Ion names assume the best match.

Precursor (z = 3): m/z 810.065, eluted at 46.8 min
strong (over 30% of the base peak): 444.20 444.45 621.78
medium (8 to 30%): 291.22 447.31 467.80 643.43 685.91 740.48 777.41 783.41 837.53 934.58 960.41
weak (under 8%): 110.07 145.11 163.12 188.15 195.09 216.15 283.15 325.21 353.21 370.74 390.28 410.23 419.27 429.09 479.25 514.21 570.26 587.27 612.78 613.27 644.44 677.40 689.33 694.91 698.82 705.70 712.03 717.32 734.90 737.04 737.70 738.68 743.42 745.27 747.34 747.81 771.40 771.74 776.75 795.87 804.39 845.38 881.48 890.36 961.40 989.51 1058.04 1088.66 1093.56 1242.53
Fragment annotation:
* 291.22 = y_1 +K(+144.10)
* 390.28 = y_2 +V
* 447.31 = y_3 +G
* 643.43 = y_5 +PV
* 740.48 = y_6 +P
* 370.74 = y_6^2
* 837.53 = y_7 +P
* 419.27 = y_7^2
* 934.58 = y_8 +P
* 467.80 = y_8^2
* 1088.66 = y_10 +PG
* 734.90 = y_13^2 +GRS(+79.97)
* 216.15 = b_1 +(+144.10)-A
* 353.21 = b_2 +H
* 410.23 = b_3 +G
* 570.26 = b_4 +C(+57.02)
* 717.32 = b_5 +F
* 845.38 = b_6 +Q
* 960.41 = b_7 +D
* 587.27 = b_9^2 +GR
* 747.81 = b_12^2 +S(+79.97)PG
* 685.91 = y_13-H3PO4^2
* 743.42 = y_14-H3PO4^2
* 989.51 = y_18-H3PO4^2
* 1058.04 = y_19-H3PO4^2
* 621.78 = b_10-H3PO4^2
* 698.82 = b_12-H3PO4^2
* 747.34 = b_13-H3PO4^2
* 795.87 = b_14-H3PO4^2
* 188.15 = a_1
* 325.21 = a_2
* 689.33 = a_5
* 777.41 = precursor-H3PO4^3
* 804.39 = precursor-NH3^3
* 195.09 = internal HG
* 110.07 = imm H
* 145.11 = intact tag
* 644.44 = y_5 M+1
What it could be:
- (+144.10)-AHGC(+57.02)FQDGRS(+79.97)PGPPPPVGVK(+144.10) (prob. 0.99)
Share of listed intensity explained: 52% | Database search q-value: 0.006 | Protein match: Probable E3 ubiquitin-protein ligase IRF2BPL (IRF2BPL, Q9H1B7) | Protein positions: 60-79 | Organism: Homo sapiens | Measured neutral mass: 2427.173 Da | Residues the ladder does not order: G8-R9, P11-G12, P16-V17

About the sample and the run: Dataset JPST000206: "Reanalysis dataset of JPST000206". Taxonomy: Homo sapiens. Quantitative phosphoproteomics comparing a metastatic clone of the colorectal cancer cell line HCT116 with its non-metastatic parent clone. Experimental condition: strain: HCT116; material: cells; extract: IMAC phosphopeptide enrichment; itraq mix: metastatic clone (116, 117) and non-metastatic parent clone (114, 115). Proteolytic enzyme: trypsin. Instrument | LTQ Orbitrap Velos.